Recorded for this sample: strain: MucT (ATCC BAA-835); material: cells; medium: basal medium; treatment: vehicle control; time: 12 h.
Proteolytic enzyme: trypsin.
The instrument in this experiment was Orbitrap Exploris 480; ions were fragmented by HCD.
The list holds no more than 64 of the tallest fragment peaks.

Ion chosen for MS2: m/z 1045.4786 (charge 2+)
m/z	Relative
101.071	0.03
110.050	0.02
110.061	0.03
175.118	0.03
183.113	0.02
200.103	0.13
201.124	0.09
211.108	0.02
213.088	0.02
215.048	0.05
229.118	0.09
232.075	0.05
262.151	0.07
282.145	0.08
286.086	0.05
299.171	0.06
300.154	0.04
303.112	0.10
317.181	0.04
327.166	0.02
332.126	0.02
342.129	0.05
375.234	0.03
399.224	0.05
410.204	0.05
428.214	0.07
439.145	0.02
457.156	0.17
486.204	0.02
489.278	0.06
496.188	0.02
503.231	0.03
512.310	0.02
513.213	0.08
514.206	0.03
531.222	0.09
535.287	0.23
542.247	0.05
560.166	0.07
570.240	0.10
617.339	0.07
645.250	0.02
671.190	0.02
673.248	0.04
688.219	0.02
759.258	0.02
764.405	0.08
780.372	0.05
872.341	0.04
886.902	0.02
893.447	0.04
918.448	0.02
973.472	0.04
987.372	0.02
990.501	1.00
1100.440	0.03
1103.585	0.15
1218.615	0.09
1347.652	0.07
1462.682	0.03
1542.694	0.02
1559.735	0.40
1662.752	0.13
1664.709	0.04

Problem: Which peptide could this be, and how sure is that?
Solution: EVAQCPDEDIPEFQNISR (confidence 99%)

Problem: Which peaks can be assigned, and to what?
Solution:
- 101.071: Q immonium
- 175.118: y1
- 200.103: internal AQ
- 201.124: a2
- 211.108: b2-H2O
- 213.088: internal PD
- 229.118: b2
- 232.075: internal QC
- 262.151: y2
- 282.145: b3-H2O
- 299.171: internal VAQ
- 300.154: b3
- 303.112: internal AQC
- 342.129: internal PDE
- 375.234: y3
- 410.204: b4-H2O
- 428.214: b4
- 457.156: internal PDED
- 489.278: y4
- 503.231: a5
- 513.213: b5-H2O
- 531.222: b5
- 570.240: internal PDEDI
- 617.339: y5
- 764.405: y6
- 780.372: y13++
- 872.341: b8
- 886.902: y15-H2O++
- 893.447: y7
- 973.472: y8-NH3
- 987.372: b9
- 990.501: y8
- 1103.585: y9
- 1218.615: y10
- 1347.652: y11
- 1462.682: y12
- 1542.694: y13-NH3
- 1559.735: y13
- 1662.752: y14

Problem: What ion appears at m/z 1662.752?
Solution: Peak at m/z 1662.752, assigned y14: the last 14 residues (CPDEDIPEFQNISR), charge 1+.

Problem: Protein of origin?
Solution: UTP--glucose-1-phosphate uridylyltransferase (Amuc_1741, B2UMK3), residues 266 to 283.

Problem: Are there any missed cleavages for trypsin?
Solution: Missed sites: 0.

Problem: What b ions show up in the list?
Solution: b2, b3, b4, b5, b8 and b9.